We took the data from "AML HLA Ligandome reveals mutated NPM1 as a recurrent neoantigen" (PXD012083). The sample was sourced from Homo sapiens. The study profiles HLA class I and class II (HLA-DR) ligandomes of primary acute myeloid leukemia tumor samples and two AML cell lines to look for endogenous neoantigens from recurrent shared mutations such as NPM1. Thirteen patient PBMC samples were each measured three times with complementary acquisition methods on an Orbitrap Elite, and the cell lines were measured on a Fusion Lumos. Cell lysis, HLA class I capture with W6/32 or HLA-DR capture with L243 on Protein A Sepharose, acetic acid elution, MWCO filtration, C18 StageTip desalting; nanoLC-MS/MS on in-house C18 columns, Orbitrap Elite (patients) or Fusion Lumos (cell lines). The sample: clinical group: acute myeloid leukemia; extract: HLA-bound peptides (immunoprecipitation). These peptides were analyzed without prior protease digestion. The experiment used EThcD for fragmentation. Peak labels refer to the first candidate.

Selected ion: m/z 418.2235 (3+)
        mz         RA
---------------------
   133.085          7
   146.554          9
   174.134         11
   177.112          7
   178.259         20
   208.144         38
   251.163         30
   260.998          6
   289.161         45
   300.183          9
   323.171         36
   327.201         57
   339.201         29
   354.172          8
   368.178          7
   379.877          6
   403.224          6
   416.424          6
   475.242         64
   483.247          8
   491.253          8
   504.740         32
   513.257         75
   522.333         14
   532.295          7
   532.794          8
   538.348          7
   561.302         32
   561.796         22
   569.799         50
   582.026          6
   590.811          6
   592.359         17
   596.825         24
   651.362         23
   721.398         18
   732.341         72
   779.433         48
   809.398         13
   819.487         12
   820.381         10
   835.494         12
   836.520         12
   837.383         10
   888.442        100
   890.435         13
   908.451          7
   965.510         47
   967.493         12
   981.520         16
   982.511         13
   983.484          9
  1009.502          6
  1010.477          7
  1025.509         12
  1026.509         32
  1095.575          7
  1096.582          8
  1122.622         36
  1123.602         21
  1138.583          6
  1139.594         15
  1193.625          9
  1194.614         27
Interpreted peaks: y4+ at 538.348; y7+ +WQE at 981.520; z4+ at 522.333; z5+ +E at 651.362; z6+ +Q at 779.433; z7+ +W at 965.510; z8++ +R at 561.302; b7++ at 504.740; c2+ +DR at 289.161; c3+ +W at 475.242; c5+ +QE at 732.341; c6+ +R at 888.442; c7+ +H at 1025.509; c7++ at 513.257; c8+ +I at 1138.583; c8++ at 569.799; z8+H+ at 1122.622
Possible sequences:
1) DRWQERHIL (0.99)
Modifications: none; Formula: C55H85N19O15; Bonds covered: 8 of 8; Protein: Nuclear cap-binding protein subunit 1 (NCBP1, Q09161); Species: Homo sapiens; Order not fixed by the main ion series: none